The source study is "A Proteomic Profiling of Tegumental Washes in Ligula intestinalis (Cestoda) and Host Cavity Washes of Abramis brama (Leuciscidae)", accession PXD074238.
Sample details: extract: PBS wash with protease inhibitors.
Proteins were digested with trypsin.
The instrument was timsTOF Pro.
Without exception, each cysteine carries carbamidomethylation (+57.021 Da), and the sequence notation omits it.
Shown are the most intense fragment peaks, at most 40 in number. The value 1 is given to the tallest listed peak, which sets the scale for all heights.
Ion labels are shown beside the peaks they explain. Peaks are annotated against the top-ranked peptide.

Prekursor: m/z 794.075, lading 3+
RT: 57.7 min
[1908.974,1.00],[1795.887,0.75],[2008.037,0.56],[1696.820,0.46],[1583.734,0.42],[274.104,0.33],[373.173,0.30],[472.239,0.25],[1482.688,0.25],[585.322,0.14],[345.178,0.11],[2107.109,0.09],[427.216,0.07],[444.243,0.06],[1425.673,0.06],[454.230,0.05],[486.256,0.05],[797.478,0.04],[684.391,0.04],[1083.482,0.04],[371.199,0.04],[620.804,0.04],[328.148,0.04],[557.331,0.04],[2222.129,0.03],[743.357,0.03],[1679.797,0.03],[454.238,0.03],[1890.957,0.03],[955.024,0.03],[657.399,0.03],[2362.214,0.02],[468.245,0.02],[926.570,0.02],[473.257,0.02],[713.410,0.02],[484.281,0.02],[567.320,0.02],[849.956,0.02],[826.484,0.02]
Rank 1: unassigned